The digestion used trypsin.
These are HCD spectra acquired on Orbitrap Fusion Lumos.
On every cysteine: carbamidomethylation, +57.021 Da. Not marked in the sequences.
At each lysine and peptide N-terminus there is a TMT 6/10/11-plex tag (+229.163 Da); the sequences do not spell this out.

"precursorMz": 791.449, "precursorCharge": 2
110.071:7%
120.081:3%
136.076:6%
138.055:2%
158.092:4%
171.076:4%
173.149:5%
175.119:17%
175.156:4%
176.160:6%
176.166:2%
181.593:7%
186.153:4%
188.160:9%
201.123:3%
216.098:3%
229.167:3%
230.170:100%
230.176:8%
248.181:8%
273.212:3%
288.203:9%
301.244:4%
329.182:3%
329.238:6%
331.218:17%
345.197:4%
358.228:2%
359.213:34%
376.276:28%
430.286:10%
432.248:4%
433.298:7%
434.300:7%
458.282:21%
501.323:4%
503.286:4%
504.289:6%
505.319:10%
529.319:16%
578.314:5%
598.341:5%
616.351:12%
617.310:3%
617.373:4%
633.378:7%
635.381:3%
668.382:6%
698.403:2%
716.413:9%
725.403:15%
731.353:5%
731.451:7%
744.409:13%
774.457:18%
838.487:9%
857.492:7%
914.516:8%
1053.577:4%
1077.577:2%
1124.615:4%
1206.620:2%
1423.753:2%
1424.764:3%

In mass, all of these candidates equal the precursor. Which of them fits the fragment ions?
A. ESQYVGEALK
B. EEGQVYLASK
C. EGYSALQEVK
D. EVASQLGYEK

D (EVASQLGYEK).

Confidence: confident
What each peak is:
376.276: y1
505.319: y2
668.382: y3
725.403: y4
838.487: y5
1053.577: y7
1124.615: y8
359.213: b1
458.282: b2
529.319: b3
616.351: b4
744.409: b5
857.492: b6
914.516: b7
1077.577: b8
1206.620: b9
598.341: b4-H2O
331.218: a1
430.286: a2
501.323: a3
716.413: a5
216.098: int SQ
329.182: int SQL
136.076: immonium Y
230.170: tag ion